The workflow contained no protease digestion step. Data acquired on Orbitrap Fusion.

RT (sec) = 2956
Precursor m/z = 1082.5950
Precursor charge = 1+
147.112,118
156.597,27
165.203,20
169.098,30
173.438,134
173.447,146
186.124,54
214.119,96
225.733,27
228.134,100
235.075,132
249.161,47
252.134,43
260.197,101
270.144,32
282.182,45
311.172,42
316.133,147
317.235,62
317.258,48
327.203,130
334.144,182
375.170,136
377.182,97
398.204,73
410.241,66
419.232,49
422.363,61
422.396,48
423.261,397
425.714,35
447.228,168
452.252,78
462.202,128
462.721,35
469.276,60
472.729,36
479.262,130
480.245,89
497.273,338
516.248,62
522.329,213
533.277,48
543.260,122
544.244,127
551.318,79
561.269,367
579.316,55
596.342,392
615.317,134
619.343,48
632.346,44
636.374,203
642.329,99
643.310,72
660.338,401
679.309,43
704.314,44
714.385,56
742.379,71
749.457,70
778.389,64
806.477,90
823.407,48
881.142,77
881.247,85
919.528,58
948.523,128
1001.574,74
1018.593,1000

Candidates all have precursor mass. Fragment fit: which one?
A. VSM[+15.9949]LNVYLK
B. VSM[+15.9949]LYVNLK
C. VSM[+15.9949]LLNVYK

Best fit: A
The counts of b and y ions that match are 11 for A, 7 for B and 5 for C.

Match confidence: high, 99%
Ions assigned:
ion	m/z
y1	147.112
y2	260.197
y3	423.261
y4	522.329
y5	636.374
y6	749.457
b3	334.144
b4	447.228
b5	561.269
b6	660.338
b7	823.407
y5-NH3	619.343
y8-CH4SO	919.528
b3-CH4SO	270.144
b5-CH4SO	497.273
b5-H2O	543.260
b5-NH3	544.244
b6-CH4SO	596.342
b6-H2O	642.329
b6-NH3	643.310
a4	419.232
a5	533.277
a6	632.346
p-CH4SO	1018.593
internal-LNV	327.203
internal-M[+15.9949]LN	375.170
internal-NVY	377.182
internal-SM[+15.9949]LN	462.202